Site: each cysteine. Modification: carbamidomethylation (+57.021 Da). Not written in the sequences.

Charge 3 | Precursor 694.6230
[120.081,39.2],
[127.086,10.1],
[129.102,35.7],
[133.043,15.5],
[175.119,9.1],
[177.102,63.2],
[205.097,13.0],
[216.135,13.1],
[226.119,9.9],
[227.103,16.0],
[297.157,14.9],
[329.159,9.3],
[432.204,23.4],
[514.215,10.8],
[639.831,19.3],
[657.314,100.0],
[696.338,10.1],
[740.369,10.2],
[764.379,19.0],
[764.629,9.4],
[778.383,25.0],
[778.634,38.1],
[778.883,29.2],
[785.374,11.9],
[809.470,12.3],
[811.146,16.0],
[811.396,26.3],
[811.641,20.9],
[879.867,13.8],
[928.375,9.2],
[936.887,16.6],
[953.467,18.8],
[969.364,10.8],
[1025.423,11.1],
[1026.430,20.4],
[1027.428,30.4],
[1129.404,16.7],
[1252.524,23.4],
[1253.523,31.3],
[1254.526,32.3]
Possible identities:
#1 AWGHPCEMCPAQPQPCR [90%]
PTMs: only the fixed ones
Chemical formula: C86H128N28O25S4
Monoisotopic mass: 2080.8488 Da
Precursor error: -0.8 ppm
Share of listed intensity explained: 27%
Bond coverage: 6 of 16
Organism: Mus musculus
Stretches of unproven order: A1-M8, P10-A11, P13-Q14, P15-C16
Peak labels:
m/z 175.119: y1
m/z 432.204: y3
m/z 657.314: y5
m/z 329.159: y5^2
m/z 785.374: y6
m/z 953.467: y8
m/z 969.364: b8
m/z 1129.404: b9
m/z 297.157: internal PAQ
m/z 133.043: imm. C(cam)

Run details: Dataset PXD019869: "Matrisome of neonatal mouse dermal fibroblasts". Species of origin: Mus musculus. Recorded for this sample: material: extracellular matrix deposited by neonatal dermal fibroblasts; genotype: wild type; extract: decellularized matrix, urea solubilized, deglycosylated, Lys-C/trypsin digest. enzyme=trypsin. Analysis was carried out on LTQ Orbitrap Velos.